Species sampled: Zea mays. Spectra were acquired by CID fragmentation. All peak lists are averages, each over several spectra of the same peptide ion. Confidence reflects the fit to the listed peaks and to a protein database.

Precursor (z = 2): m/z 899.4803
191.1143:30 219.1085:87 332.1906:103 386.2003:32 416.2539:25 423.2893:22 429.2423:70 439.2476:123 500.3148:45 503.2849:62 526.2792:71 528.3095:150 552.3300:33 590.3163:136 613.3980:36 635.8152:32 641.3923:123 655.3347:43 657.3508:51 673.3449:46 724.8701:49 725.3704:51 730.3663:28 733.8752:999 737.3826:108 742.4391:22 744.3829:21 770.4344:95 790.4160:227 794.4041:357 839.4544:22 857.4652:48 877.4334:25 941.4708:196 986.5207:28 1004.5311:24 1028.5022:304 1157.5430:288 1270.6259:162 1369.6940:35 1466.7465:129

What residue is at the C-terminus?
R (arginine).

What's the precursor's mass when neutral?
It comes to 1796.946 Da, via (m/z − 1.00728) × 2.

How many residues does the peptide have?
Residue count: 16.

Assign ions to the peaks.
416.2539: y3 | 503.2849: y4 | 590.3163: y5 | 737.3826: y6 | 794.4041: y7 | 941.4708: y8 | 1028.5022: y9 | 1157.5430: y10 | 1270.6259: y11 | 635.8152: y11 2+ | 1369.6940: y12 | 1466.7465: y13 | 733.8752: y13 2+ | 790.4160: y14 2+ | 219.1085: b2 | 332.1906: b3 | 429.2423: b4 | 528.3095: b5 | 641.3923: b6 | 770.4344: b7 | 857.4652: b8 | 1004.5311: b9 | 724.8701: y13-H2O 2+ | 839.4544: b8-H2O | 986.5207: b9-H2O | 191.1143: a2 | 500.3148: a5 | 613.3980: a6 | 742.4391: a7 | 423.2893: int LPVI | 439.2476: int PVIE | 526.2792: int PVIES | 673.3449: int PVIESF | 725.3704: y13-H2O 2+ isotope

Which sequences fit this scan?
AFLPVIESFGFSSQLR
Chance of being right: 0.99

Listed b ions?
b2, b3, b4, b5, b6, b7, b8 and b9.

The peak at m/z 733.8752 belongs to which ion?
m/z 733.8752: y13 2+, the last 13 residues (PVIESFGFSSQLR), charge 2+.

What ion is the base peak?
Identity of m/z 733.8752: y13 2+ - the last 13 residues (PVIESFGFSSQLR), charge 2+.